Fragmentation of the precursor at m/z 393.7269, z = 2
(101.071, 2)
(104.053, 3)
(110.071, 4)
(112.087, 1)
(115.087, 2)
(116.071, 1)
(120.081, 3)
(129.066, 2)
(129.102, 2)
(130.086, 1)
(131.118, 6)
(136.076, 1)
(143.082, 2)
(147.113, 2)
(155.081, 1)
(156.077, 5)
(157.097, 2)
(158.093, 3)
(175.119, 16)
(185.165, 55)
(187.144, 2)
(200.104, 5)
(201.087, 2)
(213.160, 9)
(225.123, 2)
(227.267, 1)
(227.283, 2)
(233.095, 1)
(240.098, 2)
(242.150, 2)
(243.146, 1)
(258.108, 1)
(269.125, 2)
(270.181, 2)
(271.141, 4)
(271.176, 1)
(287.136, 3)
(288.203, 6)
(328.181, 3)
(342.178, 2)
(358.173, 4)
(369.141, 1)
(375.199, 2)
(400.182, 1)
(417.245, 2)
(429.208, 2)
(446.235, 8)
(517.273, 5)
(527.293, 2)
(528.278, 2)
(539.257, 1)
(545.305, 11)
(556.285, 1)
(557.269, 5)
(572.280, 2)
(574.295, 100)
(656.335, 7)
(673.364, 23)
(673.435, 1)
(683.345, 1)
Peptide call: LVGAAAER 0.99
Formula: C33H59N11O11
Theoretical neutral mass: 785.4396 Da
Bonds covered: 6 of 7
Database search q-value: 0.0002
Neutral mass: 785.439 Da
Order taken from the database: A6-E7
Peaks accounted for: 175.119 y1; 375.199 y3; 446.235 y4; 517.273 y5; 574.295 y6; 673.364 y7; 213.160 b2; 270.181 b3; 158.093 y1-NH3; 287.136 y2-NH3; 358.173 y3-NH3; 429.208 y4-NH3; 556.285 y6-H2O; 557.269 y6-NH3; 656.335 y7-NH3; 328.181 y7-H2O++; 185.165 a2; 101.071 int. GA-CO; 115.087 int. AA-CO; 129.066 int. GA; 129.102 int. VG-CO; 143.082 int. AA; 157.097 int. VG; 200.104 int. GAA; 201.087 int. AE; 271.141 int. GAAA; 112.087 Imm-R-NH3

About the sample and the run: Digest: trypsin. Frag. method: HCD.